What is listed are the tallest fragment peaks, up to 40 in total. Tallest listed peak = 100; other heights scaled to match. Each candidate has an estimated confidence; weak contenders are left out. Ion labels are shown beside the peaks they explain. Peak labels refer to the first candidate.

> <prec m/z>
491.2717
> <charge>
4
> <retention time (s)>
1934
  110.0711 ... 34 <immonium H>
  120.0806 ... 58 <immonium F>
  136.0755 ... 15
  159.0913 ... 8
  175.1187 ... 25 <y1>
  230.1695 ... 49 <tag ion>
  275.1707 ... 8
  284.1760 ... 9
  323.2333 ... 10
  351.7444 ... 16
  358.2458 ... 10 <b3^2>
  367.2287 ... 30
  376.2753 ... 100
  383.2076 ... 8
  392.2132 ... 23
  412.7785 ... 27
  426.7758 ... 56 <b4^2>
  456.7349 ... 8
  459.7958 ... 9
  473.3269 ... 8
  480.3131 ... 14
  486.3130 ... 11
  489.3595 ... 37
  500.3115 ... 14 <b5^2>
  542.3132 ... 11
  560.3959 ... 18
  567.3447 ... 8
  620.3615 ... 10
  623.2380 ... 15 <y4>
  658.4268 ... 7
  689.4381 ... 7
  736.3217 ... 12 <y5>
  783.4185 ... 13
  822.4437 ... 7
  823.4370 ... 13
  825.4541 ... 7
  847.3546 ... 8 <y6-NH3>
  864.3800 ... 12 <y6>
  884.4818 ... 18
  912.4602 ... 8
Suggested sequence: (tmt)-K(tmt)GAHFVQLC(cam)C(cam)QR [99%]
Elemental formula: C79[13C]8H142N24[15N]2O21S2 | Bonds covered: 7 of 11 | From protein: Methylcrotonoyl-CoA carboxylase beta chain, mitochondrial (Mccc2, Q3ULD5) | Observed mass: 1961.058 Da | Order taken from the database: K1-A3, C9-Q11
Probable second peptide in the scan: (tmt)-HISTDEALK(tmt), charge 3, m/z 491.29; its peaks: y1 376.2753, b2 480.3131, y2 489.3595, y3 560.3959, b3 567.3447, y4 689.4381, b5 783.4185, b6 912.4602

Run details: The sample originates from Mus musculus. Sample details: strain: C57BL/6N; sex: male and female mixed in TMT set. Proteolysis: trypsin. Setup: Orbitrap Exploris 240, HCD.